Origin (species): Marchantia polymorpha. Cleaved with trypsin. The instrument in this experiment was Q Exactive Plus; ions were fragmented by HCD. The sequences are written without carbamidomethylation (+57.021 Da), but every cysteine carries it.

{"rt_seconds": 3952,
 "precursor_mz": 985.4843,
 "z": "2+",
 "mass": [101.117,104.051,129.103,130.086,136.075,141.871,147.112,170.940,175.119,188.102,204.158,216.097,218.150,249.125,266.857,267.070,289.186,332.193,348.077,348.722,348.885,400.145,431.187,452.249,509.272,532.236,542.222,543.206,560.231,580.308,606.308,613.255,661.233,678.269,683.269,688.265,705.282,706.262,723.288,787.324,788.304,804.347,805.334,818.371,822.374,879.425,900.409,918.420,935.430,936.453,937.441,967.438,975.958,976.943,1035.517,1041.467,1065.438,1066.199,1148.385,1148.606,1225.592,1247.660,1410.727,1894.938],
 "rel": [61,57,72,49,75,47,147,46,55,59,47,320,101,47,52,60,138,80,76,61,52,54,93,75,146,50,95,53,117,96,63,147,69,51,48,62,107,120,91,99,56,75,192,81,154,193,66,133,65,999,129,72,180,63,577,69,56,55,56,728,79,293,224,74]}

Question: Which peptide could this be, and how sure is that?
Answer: NTNTEYVIVGGGNAAGYAAK
Confidence: 0.99

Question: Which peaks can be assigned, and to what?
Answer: 147.112 = y1; 218.150 = y2; 289.186 = y3; 452.249 = y4; 509.272 = y5; 580.308 = y6; 879.425 = y10; 936.453 = y11; 1035.517 = y12; 1148.606 = y13; 1247.660 = y14; 1410.727 = y15; 216.097 = b2; 431.187 = b4; 560.231 = b5; 723.288 = b6; 822.374 = b7; 935.430 = b8; 129.103 = y1-H2O; 130.086 = y1-NH3; 542.222 = b5-H2O; 543.206 = b5-NH3; 705.282 = b6-H2O; 706.262 = b6-NH3; 804.347 = b7-H2O; 805.334 = b7-NH3; 918.420 = b8-NH3; 188.102 = a2; 532.236 = a5; 136.075 = Imm-Y

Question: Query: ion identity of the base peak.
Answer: The ion at m/z 936.453 is y11, corresponding to the last 11 residues (GGGNAAGYAAK), charge 1+.

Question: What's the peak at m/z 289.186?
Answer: The ion y3 gives the peak at m/z 289.186; it corresponds to the last 3 residues (AAK), charge 1+.

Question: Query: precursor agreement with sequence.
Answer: Theory gives m/z 985.4843; the error is then 0.0 ppm.